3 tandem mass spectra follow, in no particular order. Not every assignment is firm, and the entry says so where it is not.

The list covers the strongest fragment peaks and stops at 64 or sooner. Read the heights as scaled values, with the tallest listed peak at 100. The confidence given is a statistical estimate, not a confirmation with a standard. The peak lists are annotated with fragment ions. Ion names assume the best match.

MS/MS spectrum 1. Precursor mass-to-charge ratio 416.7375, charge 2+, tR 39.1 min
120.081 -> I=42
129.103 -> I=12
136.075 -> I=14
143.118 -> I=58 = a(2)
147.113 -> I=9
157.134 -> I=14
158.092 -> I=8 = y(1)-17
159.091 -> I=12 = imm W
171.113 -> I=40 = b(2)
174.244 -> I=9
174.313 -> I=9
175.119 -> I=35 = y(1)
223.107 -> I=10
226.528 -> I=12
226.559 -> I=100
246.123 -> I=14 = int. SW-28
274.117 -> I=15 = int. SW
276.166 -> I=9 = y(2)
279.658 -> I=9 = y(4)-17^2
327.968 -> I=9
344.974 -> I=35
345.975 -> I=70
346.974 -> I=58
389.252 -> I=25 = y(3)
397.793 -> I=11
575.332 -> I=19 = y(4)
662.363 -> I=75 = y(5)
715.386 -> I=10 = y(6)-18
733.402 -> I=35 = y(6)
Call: VASWLTR [confident, 99%]
Mods: none
Precursor mass error: +0.2 ppm
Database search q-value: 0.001
Precursor neutral mass: 831.460 Da

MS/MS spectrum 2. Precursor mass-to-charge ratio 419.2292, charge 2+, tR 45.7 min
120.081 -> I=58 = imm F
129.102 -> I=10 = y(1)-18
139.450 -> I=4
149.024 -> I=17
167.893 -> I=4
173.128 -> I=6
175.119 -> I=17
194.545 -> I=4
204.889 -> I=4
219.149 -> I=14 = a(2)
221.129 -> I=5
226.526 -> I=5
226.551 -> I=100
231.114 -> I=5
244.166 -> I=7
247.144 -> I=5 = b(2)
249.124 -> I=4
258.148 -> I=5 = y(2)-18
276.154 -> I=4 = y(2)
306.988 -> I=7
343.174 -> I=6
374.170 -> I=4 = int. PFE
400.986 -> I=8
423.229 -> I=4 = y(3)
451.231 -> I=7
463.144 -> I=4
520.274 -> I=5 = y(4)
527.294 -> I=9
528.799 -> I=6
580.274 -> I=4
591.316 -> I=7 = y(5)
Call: VFAPFEK [probable, 95%]
Mods: none
Precursor mass error: +0.7 ppm
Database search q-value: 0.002
Precursor neutral mass: 836.444 Da

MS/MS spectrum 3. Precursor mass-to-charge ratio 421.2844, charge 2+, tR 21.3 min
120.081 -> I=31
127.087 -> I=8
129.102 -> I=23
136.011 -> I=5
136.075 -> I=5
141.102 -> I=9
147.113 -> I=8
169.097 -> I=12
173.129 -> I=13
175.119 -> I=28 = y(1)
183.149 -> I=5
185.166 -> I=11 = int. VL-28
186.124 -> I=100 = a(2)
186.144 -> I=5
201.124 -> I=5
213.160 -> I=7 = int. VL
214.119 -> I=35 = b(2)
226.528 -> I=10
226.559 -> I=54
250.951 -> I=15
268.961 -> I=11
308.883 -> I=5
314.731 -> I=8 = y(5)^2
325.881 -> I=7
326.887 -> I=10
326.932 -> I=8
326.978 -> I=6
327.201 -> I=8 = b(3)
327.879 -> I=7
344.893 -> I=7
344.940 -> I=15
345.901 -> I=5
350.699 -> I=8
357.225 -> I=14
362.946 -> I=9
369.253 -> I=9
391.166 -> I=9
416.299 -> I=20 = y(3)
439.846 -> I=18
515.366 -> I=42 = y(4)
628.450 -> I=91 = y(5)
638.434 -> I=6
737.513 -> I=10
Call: NVLVLKR [likely, 80%]
Precursor neutral mass: 840.554 Da

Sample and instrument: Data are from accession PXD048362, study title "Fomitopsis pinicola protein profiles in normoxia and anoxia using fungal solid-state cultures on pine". Organism(s): Fomitopsis pinicola. Cleaved with trypsin. For these measurements the instrument was Orbitrap Exploris 480.